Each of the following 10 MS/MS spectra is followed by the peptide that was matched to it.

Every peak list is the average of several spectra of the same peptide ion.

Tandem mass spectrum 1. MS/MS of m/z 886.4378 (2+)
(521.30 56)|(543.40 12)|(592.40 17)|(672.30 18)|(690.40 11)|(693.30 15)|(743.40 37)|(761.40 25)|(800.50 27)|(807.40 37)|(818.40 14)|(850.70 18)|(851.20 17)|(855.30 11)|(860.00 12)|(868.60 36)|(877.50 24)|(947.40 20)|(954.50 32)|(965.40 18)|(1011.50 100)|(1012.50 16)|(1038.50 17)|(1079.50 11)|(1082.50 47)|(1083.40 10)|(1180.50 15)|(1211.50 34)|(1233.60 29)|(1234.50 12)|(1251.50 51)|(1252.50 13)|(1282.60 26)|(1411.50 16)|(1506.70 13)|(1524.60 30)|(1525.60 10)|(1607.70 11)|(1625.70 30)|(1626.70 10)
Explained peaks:
y4	521.30
y5 +A	592.40
y6 +T	693.30
y7 +N	807.40
y8 +F	954.50
y9 +G	1011.50
y10 +A	1082.50
y11 +E	1211.50
y12 +A	1282.60
y16^2	851.20
b7	690.40
b8 +A	761.40
b9 +G	818.40
b10 +F	965.40
b11 +N	1079.50
b12 +T	1180.50
b13 +A	1251.50
b14 +C(+57.02)	1411.50
b15 +I	1524.60
b16 +T	1625.70
b6-H2O	543.40
b7-H2O	672.30
b8-H2O	743.40
b10-H2O	947.40
b13-H2O	1233.60
b15-H2O	1506.70
b16-H2O	1607.70
y15^2 or b9-H2O	800.50
p-H2O^2	877.50
y9+i	1012.50
y10+i	1083.40
b13-H2O+i	1234.50
b13+i	1252.50
b15+i	1525.60
b16+i	1626.70
First choice: ATFGLAEAGFNTAC(+57.02)ITK
Assignment confidence: 99%
Protein match: Probable succinate dehydrogenase [ubiquinone] flavoprotein subunit, mitochondrial (sdh1, Q9UTJ7)

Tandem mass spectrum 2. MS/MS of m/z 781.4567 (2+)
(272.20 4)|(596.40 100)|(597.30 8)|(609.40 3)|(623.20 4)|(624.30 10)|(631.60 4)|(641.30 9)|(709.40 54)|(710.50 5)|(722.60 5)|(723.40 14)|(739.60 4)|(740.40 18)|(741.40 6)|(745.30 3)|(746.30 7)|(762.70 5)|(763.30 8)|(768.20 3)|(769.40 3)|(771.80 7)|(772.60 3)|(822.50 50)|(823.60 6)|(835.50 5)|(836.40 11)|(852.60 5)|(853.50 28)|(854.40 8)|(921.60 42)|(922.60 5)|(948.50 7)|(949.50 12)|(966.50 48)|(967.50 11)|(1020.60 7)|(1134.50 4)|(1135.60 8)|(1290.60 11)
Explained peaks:
y2 +PR	272.20
y6	596.40
y7 +I	709.40
y8 +I	822.50
y9 +V	921.60
y10 +V	1020.60
y11 +D	1135.60
b7	641.30
b8 +V	740.40
b9 +I	853.50
b10 +I	966.50
b12 +PA	1134.50
b14 +GV	1290.60
b7-H2O	623.20
b7-NH3	624.30
b8-NH3	723.40
b9-H2O	835.50
b9-NH3	836.40
b10-H2O	948.50
b10-NH3	949.50
y6+i	597.30
y7+i	710.50
b8+i	741.40
y8+i	823.60
b9+i	854.40
y9+i	922.60
b10+i	967.50
First choice: ALNGADVVIIPAGVPR
Assignment confidence: 99%
Protein match: Malate dehydrogenase, mitochondrial (MDH1, Q9Y7R8)

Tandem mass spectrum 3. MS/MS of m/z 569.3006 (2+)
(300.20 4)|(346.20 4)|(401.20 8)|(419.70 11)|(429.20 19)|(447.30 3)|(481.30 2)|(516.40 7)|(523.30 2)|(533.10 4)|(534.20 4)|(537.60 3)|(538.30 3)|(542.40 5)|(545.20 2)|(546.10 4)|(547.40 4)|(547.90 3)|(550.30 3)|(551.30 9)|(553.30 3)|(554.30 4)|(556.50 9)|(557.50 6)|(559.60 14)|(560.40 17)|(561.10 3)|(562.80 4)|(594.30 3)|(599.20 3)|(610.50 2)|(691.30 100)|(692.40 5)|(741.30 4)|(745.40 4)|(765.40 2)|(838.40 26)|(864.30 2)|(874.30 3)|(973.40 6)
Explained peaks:
y4	523.30
y5 +A	594.30
y6 +P	691.30
y6^2	346.20
y7 +F	838.40
y7^2	419.70
b3 +EGI	300.20
b4 +F	447.30
b4-H2O	429.20
b8-H2O	874.30
b9-H2O	973.40
p-H2O^2	560.40
y6+i	692.40
First choice: EGIFPANYVK
Assignment confidence: 90%
Protein match: SH3 domain-containing protein PJ696.02 (SPAPJ696.02, Q9URW6)

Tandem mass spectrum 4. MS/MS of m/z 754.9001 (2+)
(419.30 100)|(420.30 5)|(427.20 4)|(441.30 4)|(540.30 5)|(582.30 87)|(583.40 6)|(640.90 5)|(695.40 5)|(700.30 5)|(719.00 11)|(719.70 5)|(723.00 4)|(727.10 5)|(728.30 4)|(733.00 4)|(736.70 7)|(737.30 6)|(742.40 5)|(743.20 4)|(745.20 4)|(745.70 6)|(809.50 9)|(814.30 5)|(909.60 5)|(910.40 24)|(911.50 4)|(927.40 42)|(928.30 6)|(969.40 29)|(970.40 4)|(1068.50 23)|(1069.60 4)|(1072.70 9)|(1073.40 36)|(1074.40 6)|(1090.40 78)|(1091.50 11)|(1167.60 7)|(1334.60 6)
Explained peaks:
y3 +PFR	419.30
y4 +Y	582.30
y5 +L	695.40
y6 +N	809.50
y7 +C(+57.02)	969.40
y8 +V	1068.50
y9 +V	1167.60
y10^2 +I	640.90
b4	441.30
b5 +V	540.30
b6 +C(+57.02)	700.30
b7 +N	814.30
b8 +L	927.40
b9 +Y	1090.40
b11 +PF	1334.60
b8-H2O	909.60
b8-NH3	910.40
y3+i	420.30
y4+i	583.40
b8-NH3+i	911.50
b8+i	928.30
y7+i	970.40
y8+i	1069.60
b9+i	1091.50
First choice: IDIVVC(+57.02)NLYPFR
Assignment confidence: 99%
Protein match: Bifunctional purine biosynthesis protein ade10 (ade10, O74928)

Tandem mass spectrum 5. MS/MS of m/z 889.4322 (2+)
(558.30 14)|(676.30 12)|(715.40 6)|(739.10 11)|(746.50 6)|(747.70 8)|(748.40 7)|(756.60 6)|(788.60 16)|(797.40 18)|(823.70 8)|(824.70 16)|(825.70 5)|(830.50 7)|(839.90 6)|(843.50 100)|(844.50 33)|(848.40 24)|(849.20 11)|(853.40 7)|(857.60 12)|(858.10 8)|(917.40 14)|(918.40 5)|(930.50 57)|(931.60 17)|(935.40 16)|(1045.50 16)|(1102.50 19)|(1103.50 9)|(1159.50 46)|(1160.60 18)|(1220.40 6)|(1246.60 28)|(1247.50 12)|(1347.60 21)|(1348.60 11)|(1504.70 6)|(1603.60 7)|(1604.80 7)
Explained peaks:
y5	558.30
y7 +GM	746.50
y8 +P	843.50
y9 +S	930.50
y10 +D	1045.50
y11 +G	1102.50
y12 +G	1159.50
y13 +S	1246.60
y14 +T	1347.60
y15^2 +M(+15.99)	747.70
y16^2 +V	797.40
b7	676.30
b9 +GD	848.40
b10 +S	935.40
b13 +PGM	1220.40
b16 +NAV	1504.70
b17 +V	1603.60
y16-H2O^2	788.60
b8-H2O	715.40
b9-H2O	830.50
b10-H2O	917.40
y8+i	844.50
y9+i	931.60
y11+i	1103.50
y12+i	1160.60
y13+i	1247.50
y14+i	1348.60
First choice: IAVM(+15.99)TSGGDSPGMNAVVR
Assignment confidence: 99%
Protein match: ATP-dependent 6-phosphofructokinase (pfk1, O42938)

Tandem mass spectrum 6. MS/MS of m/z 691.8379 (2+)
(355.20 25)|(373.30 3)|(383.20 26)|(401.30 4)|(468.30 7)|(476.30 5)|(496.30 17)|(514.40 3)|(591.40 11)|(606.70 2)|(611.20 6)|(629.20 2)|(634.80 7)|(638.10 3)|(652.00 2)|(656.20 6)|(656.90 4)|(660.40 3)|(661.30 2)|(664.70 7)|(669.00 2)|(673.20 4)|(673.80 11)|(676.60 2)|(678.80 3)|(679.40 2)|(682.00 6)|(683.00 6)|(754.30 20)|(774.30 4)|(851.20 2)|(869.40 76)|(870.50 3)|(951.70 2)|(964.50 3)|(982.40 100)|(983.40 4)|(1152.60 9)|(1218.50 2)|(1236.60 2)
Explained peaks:
y4	476.30
y5 +D	591.40
y6 +Y	754.30
y7 +D	869.40
y8 +I	982.40
y10 +GI	1152.60
b4	401.30
b5 +I	514.40
b6 +D	629.20
y8-H2O	964.50
b4-H2O	383.20
b5-H2O	496.30
b6-H2O	611.20
b7-H2O	774.30
b11-H2O	1218.50
a4	373.30
y7+i	870.50
y8+i	983.40
First choice: ETGIIDYDSLEK
Assignment confidence: 99%
Protein match: Serine hydroxymethyltransferase, mitochondrial (shm2, Q10104)

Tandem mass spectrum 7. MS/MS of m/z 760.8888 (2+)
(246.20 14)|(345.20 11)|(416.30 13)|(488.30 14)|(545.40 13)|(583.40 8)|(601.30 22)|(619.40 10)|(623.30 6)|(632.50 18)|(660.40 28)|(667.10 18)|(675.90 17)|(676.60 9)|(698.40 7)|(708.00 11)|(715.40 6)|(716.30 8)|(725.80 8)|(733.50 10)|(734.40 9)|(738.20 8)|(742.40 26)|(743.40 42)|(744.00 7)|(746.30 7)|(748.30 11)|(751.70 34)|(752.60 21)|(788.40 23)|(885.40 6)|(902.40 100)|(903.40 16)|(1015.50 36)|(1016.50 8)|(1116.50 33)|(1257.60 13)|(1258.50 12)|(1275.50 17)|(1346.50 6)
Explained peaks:
y2 +AR	246.20
y3 +V	345.20
y4 +A	416.30
y5 +E	545.40
y6 +D	660.40
y7 +Q	788.40
y8 +N	902.40
y9 +L	1015.50
y10 +T	1116.50
y11^2 +F	632.50
y12^2 +S	675.90
b6	619.40
b7 +N	733.50
b12	1275.50
b13 +A	1346.50
y8-NH3	885.40
y11-H2O^2	623.30
b5-H2O	488.30
b6-H2O	601.30
b7-H2O	715.40
b7-NH3	716.30
b12-H2O	1257.60
p-H2O^2	751.70
y8+i	903.40
y9+i	1016.50
b12-H2O+i	1258.50
First choice: GLSFTLNQDEAVAR
Assignment confidence: 99%
Protein match: Heat shock protein homolog pss1 (pss1, O59838)

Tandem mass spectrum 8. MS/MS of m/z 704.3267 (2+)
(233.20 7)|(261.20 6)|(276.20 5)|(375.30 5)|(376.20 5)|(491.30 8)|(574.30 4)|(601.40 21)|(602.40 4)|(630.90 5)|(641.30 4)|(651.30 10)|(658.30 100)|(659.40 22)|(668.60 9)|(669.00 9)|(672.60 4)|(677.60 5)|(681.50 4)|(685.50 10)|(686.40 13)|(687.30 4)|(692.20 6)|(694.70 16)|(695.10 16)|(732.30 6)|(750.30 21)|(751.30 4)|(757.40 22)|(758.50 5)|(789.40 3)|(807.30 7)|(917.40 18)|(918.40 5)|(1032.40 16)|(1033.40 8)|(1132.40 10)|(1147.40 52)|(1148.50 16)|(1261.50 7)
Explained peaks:
y2 +EK	276.20
y3 +V	375.30
y5 +PE	601.40
y6 +G	658.30
y7 +V	757.40
y8 +C(+57.02)	917.40
y9 +D	1032.40
y10 +D	1147.40
y10^2	574.30
y11^2 +L	630.90
b2 +FL	261.20
b3 +D	376.20
b4 +D	491.30
b5 +C(+57.02)	651.30
b6 +V	750.30
b7 +G	807.30
b9 +PE	1033.40
b10 +V	1132.40
b11 +E	1261.50
y6-NH3	641.30
b6-H2O	732.30
b7-H2O	789.40
a2	233.20
p-H2O^2	695.10
y5+i	602.40
y6+i	659.40
b6+i	751.30
y7+i	758.50
y8+i	918.40
y10+i	1148.50
First choice: FLDDC(+57.02)VGPEVEK
Assignment confidence: 99%
Protein match: Phosphoglycerate kinase (pgk1, O60101)

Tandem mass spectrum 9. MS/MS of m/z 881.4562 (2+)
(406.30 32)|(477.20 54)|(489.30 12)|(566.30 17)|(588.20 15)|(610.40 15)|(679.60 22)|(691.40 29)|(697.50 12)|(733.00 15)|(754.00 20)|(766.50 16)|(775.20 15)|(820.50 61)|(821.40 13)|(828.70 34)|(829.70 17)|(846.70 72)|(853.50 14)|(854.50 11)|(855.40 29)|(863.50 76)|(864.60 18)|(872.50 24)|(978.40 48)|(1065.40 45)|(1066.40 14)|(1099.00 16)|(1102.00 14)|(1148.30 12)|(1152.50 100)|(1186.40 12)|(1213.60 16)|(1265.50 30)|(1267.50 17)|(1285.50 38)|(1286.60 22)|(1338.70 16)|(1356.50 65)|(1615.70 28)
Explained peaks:
y3 +C(+57.02)VK	406.30
y4 +A	477.20
y6 +DV	691.40
y7 +E	820.50
y9 +SA	978.40
y10 +S	1065.40
y11 +S	1152.50
y12 +L	1265.50
y14^2 +QA	733.00
b6	610.40
b7 +S	697.50
b12	1186.40
b13 +V	1285.50
b14 +A	1356.50
b16 +C(+57.02)V	1615.70
b8-H2O	766.50
b9-H2O	853.50
b13-H2O	1267.50
b14-H2O	1338.70
p-H2O^2	872.50
y7+i	821.40
y10+i	1066.40
b13+i	1286.60
First choice: IALQALSSSAEDVAC(+57.02)VK
Assignment confidence: 99%
Protein match: Meiotically up-regulated gene 99 protein, mitochondrial (mug99, Q9P6M7)

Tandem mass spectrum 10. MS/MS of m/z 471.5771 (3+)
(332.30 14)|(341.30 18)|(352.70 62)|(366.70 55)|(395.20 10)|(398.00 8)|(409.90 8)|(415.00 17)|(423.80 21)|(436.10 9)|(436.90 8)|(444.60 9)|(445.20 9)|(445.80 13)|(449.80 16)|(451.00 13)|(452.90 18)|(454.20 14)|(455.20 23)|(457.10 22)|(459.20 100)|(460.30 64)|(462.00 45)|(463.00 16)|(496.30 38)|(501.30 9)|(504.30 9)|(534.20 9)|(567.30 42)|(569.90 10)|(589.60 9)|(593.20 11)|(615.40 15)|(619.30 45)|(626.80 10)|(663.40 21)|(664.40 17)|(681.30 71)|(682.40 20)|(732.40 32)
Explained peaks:
y3 +TFK	395.20
y4 +T	496.30
y5 +A	567.30
y6 +N	681.30
y6^2	341.30
y7^2 +I	398.00
y8^2 +D	455.20
b4	504.30
b5 +D	619.30
b6 +I	732.40
b6^2	366.70
b7^2 +N	423.80
b8^2 +A	459.20
y6+i	682.40
First choice: ARFEDINATTFK
Assignment confidence: 99%
Protein match: Ribosome-associated molecular chaperone sks2 (sks2, Q10284)

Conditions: Species: Schizosaccharomyces pombe. Fragmentation was done with CID. Low-resolution MS/MS; allow 0.5 m/z on fragment masses.